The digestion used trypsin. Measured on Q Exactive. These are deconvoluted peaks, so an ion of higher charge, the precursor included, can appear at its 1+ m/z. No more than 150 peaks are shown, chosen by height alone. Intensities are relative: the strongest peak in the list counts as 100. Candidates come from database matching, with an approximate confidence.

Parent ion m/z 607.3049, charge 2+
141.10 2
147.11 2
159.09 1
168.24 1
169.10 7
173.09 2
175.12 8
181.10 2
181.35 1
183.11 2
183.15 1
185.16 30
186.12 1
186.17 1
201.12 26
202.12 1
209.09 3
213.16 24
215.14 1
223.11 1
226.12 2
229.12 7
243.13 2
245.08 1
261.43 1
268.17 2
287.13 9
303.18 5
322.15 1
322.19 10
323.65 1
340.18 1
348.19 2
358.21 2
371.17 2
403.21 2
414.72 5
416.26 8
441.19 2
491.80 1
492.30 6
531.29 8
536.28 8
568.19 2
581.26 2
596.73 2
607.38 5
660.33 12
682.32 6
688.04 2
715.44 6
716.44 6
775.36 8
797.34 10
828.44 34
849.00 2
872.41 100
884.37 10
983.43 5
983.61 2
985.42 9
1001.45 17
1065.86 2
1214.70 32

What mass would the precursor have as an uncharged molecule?
1212.595 Da, the result of (m/z minus 1.00728) times 2.

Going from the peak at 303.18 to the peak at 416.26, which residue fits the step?
That is a gap of 113.08, so it matches leucine or isoleucine (L/I) (residue mass 113.08).

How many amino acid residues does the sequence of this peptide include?
10 amino acid residues.

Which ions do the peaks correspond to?
175.12,y(1)+ +R
303.18,y(2)+ +Q
416.26,y(3)+ +L
531.29,y(4)+ +D
660.33,y(5)+ +E
775.36,y(6)+ +D
872.41,y(7)+ +P
1001.45,y(8)+ +E
213.16,b(2)+ +VL
322.15,y(5)-NH3++
983.43,y(8)-H2O+
185.16,a(2)+
201.12,DL-CO internal
215.14,LE-CO internal
229.12,DL internal
243.13,LE internal
245.08,DE internal
340.18,LEP internal
186.17,a(2)+ isotope
202.12,DL-CO internal isotope

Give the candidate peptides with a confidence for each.
VLEPDEDLQR
Posterior probability: 0.99

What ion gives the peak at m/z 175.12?
Peak at m/z 175.12, assigned y(1)+: the last residue (R), charge 1+.

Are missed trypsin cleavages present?
None present.

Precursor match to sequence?
The m/z should be 607.3066 in theory, so the error is -2.8 ppm.

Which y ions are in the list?
y1, y2, y3, y4, y5, y6, y7 and y8.